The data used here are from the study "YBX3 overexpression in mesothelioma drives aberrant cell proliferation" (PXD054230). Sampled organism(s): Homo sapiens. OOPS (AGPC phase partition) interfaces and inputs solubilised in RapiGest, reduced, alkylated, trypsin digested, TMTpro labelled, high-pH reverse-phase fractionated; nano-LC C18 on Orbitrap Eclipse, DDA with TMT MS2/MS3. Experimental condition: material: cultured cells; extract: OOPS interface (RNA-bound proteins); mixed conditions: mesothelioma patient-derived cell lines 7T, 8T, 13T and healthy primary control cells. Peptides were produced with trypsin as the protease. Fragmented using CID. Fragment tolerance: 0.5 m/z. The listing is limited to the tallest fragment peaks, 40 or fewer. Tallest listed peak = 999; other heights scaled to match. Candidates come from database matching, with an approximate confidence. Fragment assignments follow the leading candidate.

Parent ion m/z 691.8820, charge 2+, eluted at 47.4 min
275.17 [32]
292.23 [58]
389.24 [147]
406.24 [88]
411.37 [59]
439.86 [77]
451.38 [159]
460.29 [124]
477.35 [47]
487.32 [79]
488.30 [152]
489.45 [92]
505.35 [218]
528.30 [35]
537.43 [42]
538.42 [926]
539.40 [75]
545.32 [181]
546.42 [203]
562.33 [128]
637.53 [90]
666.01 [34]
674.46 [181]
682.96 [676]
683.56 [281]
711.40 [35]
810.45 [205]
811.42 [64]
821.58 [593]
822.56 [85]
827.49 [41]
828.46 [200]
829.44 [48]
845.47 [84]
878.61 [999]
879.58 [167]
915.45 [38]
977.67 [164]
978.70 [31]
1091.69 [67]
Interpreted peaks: 451.38 [y1 +K[TMTpro]] | 538.42 [y2 +S] | 637.53 [y3 +V] | 821.58 [y5 +PS] | 411.37 [y5²⁺] | 878.61 [y6 +G] | 439.86 [y6²⁺] | 977.67 [y7 +V] | 1091.69 [y8 +N] | 546.42 [y8²⁺] | 292.23 [b2 +QY] | 406.24 [b3 +N] | 505.35 [b4 +V] | 562.33 [b5 +G] | 845.47 [b8 +PSV] | 537.43 [y8-H2O²⁺] | 275.17 [b2-NH3] | 389.24 [b3-NH3] | 487.32 [b4-H2O] | 488.30 [b4-NH3] | 545.32 [b5-NH3] | 827.49 [b8-H2O] | 828.46 [b8-NH3] | 915.45 [b9-NH3] | 477.35 [a4] | 682.96 [precursor-H2O²⁺] | 539.40 [y2+i] | 822.56 [y5+i] | 829.44 [b8-NH3+i] | 879.58 [y6+i] | 978.70 [y7+i]
Call: QYNVGPSVSK[TMTpro] [near certain, 99%]
PTMs: a TMTpro tag on K10; Molecular formula: C55[13C]7H100N14[15N]2O19; Explained intensity: 85%; Cleavages seen: 7 of 9; Protein: Fibronectin (FN1, P02751); Protein positions: 1041-1050; Order not shown by the fragments: Q1-Y2, P6-S7